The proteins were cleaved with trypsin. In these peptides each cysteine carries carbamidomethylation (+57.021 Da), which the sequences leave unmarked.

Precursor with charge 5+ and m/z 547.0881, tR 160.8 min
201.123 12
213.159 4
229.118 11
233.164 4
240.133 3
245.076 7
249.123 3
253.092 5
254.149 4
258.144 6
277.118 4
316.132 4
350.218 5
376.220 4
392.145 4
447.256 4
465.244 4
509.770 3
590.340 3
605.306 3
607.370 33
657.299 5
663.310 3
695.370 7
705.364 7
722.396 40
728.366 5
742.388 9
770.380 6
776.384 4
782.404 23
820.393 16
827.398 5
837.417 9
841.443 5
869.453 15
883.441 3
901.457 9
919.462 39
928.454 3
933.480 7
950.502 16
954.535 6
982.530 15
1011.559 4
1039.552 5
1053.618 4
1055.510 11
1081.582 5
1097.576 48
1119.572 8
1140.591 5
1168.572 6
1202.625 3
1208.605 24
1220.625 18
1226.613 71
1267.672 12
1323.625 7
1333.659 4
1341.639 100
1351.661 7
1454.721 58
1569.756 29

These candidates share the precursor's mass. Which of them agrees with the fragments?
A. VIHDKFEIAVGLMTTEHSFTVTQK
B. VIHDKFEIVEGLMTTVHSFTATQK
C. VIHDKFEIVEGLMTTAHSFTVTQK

B, peptide VIHDKFEIVEGLMTTVHSFTATQK.

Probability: 99%
Peak annotations:
- b2+, 213.159
- y2-NH3+, 258.144
- b3+, 350.218
- y3+, 376.220
- y4+, 447.256
- b4+, 465.244
- y9++, 509.770
- y6+, 695.370
- b6-H2O+, 722.396
- y7+, 782.404
- b7+, 869.453
- y8-H2O+, 901.457
- y8+, 919.462
- a8+, 954.535
- b8+, 982.530
- y10+, 1119.572
- y11-H2O+, 1202.625
- y11+, 1220.625
- b11+, 1267.672
- y12-H2O+, 1333.659
- y12+, 1351.661